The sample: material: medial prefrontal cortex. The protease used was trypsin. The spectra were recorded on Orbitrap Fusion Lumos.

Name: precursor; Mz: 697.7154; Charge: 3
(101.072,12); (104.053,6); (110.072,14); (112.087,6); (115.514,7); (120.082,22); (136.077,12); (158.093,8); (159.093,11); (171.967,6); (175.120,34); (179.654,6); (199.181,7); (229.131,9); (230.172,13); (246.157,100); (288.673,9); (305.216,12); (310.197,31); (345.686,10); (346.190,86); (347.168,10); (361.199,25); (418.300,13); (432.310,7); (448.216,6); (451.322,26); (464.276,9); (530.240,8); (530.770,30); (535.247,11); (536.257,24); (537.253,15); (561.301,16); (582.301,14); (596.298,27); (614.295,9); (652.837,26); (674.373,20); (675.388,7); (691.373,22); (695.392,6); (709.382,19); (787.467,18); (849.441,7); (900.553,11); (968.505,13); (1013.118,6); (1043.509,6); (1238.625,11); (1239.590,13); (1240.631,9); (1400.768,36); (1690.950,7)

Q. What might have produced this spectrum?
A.
1) [TMTpro]-RDDPSGQMLLLLSDAR (confident, 99%)

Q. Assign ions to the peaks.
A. 175.120 y(1) +R, 246.157 y(2) +A, 448.216 y(4) +SD, 561.301 y(5) +L, 674.373 y(6) +L, 787.467 y(7) +L, 900.553 y(8) +L, 1400.768 y(13), 288.673 b(2)++ +[TMTpro]-RD, 691.373 b(3) +D, 346.190 b(3)++, 530.770 b(7)++, 596.298 b(8)++ +M, 652.837 b(9)++ +L, 709.382 b(10)++ +L, 158.093 y(1)-NH3, 229.131 y(2)-NH3, 1043.509 b(7)-NH3, 614.295 internal PSGQML, 101.072 imm Q, 104.053 imm M, 112.087 imm R-NH3, 305.216 whole tag

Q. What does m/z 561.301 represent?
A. The ion y(5) gives the peak at m/z 561.301; it corresponds to the last 5 residues (LSDAR), charge 1+.

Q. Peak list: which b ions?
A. b2, b3, b7, b8, b9 and b10.